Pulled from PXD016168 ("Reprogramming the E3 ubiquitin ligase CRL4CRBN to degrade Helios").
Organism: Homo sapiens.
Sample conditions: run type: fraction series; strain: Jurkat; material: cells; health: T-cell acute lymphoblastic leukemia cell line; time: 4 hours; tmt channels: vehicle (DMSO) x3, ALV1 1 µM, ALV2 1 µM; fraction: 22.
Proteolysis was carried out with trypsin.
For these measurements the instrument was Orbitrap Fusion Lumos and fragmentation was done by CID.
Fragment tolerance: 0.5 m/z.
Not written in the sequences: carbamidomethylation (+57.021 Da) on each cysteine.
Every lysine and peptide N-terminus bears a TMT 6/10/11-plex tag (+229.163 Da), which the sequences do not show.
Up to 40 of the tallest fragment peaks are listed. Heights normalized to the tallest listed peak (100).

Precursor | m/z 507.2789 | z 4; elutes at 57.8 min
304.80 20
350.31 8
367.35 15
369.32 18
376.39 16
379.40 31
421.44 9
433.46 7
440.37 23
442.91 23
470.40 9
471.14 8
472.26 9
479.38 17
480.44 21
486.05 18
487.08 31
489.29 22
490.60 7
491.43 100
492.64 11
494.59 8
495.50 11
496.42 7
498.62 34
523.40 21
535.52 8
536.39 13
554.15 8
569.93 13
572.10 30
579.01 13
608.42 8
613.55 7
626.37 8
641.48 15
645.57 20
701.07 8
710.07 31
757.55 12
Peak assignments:
ion	m/z
b(3)(2+)	304.80
b(1)	367.35
b(4)(2+)	369.32
y(1)	376.39
y(4)(2+)	379.40
b(5)(2+)	442.91
y(6)(2+)	479.38
b(2)	480.44
y(2)	523.40
b(7)(2+)	535.52
y(7)(2+)	536.39
y(12)(3+)	554.15
b(8)-H2O(2+)	569.93
y(8)(2+)	572.10
b(8)(2+)	579.01
b(3)	608.42
b(9)-H2O(2+)	626.37
y(9)(2+)	645.57
y(10)(2+)	710.07
y(4)	757.55
Top candidate: HLQEM[Oxidation]ANSLPHFK (high)
PTMs: oxidation on M5
Chemical formula: C85[13C]8H146N22[15N]2O24S
Monoisotopic mass: 2025.0872 Da
Precursor mass error: -0.3 ppm
From protein: Nesprin-2 (SYNE2, Q8WXH0)
Location: 1486-1498